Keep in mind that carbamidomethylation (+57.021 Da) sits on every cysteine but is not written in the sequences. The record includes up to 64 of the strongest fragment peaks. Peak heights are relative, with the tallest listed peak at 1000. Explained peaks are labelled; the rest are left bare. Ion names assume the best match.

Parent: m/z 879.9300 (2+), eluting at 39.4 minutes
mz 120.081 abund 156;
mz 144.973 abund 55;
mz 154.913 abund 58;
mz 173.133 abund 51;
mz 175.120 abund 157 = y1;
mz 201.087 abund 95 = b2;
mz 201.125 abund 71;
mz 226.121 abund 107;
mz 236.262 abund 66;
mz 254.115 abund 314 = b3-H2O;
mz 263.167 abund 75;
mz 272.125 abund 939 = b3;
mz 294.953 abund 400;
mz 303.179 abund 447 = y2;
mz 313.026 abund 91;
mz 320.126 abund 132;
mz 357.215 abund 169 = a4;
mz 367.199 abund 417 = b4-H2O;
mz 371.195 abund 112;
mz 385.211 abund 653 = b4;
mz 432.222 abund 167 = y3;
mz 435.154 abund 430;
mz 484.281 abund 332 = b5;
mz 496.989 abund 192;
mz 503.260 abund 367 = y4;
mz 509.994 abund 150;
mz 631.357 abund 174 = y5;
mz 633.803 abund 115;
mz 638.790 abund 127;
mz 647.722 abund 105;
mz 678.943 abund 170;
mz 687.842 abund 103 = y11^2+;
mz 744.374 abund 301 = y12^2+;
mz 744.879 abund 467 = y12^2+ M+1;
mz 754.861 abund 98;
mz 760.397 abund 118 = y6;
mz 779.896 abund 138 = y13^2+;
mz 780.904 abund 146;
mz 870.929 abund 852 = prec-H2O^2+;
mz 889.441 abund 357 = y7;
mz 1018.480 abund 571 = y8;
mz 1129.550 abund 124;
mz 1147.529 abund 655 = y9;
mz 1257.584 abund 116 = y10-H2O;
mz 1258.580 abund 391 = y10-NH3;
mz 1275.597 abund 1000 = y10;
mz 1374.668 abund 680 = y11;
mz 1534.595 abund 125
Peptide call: EAALVQQ[+0.9840]EEEKAEQR, 0.90
PTMs: deamidation on Q7; Molecular formula: C72H119N21O30; Precursor mass error: +1.3 ppm; Explained intensity: 76%; Bonds covered: 13 of 14; Taxon: Homo sapiens; Residues the ladder does not order: E1-A2

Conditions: Organism(s): Homo sapiens. Proteolysis was carried out with trypsin. Fragment ions were generated by HCD.